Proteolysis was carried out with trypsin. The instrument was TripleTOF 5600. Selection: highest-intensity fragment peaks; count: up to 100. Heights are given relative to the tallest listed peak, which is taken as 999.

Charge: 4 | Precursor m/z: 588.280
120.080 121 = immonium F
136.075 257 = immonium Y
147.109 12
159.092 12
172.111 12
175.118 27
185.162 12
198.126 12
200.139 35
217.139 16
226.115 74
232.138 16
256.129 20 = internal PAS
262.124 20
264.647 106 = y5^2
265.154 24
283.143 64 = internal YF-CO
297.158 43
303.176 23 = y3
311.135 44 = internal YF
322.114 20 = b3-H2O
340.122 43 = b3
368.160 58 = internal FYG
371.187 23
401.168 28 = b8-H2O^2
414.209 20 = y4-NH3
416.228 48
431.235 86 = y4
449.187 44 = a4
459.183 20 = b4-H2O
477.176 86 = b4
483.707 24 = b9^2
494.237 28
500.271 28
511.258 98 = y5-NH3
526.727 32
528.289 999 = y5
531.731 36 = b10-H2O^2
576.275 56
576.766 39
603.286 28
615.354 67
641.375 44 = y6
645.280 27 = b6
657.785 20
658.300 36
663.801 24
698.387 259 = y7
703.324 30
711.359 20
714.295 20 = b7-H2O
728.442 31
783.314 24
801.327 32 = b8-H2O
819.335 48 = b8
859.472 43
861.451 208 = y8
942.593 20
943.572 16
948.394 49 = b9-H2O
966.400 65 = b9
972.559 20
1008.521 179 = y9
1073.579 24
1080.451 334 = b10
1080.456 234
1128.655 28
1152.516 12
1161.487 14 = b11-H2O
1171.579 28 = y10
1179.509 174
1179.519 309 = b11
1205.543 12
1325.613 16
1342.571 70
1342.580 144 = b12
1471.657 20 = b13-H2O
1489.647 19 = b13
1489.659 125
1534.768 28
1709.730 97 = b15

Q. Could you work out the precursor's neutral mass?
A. That works out to 2349.091 Da: (m/z − 1.00728) × 4.

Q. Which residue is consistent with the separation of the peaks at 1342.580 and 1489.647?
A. The gap amounts to 147.067; the matching residue is phenylalanine (F) at residue mass 147.068.

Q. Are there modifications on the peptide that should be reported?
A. No, none to report.

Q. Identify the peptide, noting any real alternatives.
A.
1. DSHHPASSFNVYFYGIPQGRA - 99%

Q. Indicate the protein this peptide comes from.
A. CUB domain-containing protein (A0A8D1TVL5), residues 116 to 136; number of other genes with the same peptide: 4.